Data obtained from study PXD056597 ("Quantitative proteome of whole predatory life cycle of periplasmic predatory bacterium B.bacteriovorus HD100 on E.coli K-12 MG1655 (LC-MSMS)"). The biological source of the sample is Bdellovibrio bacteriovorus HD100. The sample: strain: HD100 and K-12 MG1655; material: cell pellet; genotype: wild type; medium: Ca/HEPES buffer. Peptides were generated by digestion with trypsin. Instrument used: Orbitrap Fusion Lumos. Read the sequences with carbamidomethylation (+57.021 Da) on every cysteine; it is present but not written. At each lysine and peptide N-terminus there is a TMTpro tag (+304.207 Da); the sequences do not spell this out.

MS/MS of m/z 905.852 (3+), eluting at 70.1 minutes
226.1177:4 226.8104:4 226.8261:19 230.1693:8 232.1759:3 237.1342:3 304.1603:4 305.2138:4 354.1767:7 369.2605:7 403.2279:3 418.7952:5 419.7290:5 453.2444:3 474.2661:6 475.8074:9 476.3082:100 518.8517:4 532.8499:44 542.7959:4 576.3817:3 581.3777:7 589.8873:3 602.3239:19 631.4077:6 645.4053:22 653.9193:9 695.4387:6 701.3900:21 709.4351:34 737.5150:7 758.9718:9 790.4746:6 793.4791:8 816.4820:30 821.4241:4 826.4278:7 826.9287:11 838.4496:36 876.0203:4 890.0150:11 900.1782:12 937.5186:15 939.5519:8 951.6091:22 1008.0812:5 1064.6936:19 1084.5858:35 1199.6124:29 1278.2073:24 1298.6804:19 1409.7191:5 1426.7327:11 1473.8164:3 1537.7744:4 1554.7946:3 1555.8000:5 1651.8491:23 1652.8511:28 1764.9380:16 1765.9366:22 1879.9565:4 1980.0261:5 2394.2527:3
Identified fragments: 226.1177 is internal PQ; 237.1342 is internal VH; 304.1603 is y(2); 305.2138 is tag ion; 354.1767 is internal PQQ; 369.2605 is b(1) 2+; 403.2279 is y(3); 418.7952 is b(2) 2+; 419.7290 is y(7) 2+; 453.2444 is internal PQQV; 474.2661 is y(4); 476.3082 is b(3) 2+; 532.8499 is b(4) 2+; 542.7959 is y(9) 2+; 581.3777 is b(5) 2+; 602.3239 is y(5); 645.4053 is b(6) 2+; 701.3900 is y(6); 709.4351 is b(7) 2+; 737.5150 is b(1); 758.9718 is b(8) 2+; 816.4820 is b(9) 2+; 821.4241 is y(7)-NH3; 826.4278 is y(14) 2+; 826.9287 is y(14) 2+ isotope; 838.4496 is y(7); 890.0150 is b(10) 2+; 900.1782 is parent-NH3 3+; 937.5186 is y(8); 939.5519 is b(11) 2+; 951.6091 is b(3); 1008.0812 is b(12) 2+; 1064.6936 is b(4); 1084.5858 is y(9); 1199.6124 is y(10); 1298.6804 is y(11); 1409.7191 is y(12)-NH3; 1426.7327 is y(12); 1537.7744 is y(13)-NH3; 1554.7946 is y(13); 1555.8000 is y(13) isotope; 1651.8491 is y(14); 1652.8511 is y(14) isotope; 1764.9380 is y(15); 1765.9366 is y(15) isotope; 1879.9565 is y(16)
Peptide matches:
- KVDLPQQVDFVHVQAVER (confidence 99%)
Elemental formula: C110[13C]14H201N29[15N]4O34
Calculated monoisotopic mass: 2714.5365 Da
Share of listed intensity explained: 85%
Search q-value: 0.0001
Source protein: Hypoxanthine phosphoribosyltransferase (hprT, Q6MRG3)
Location: 56-73
Taxon: Bdellovibrio bacteriovorus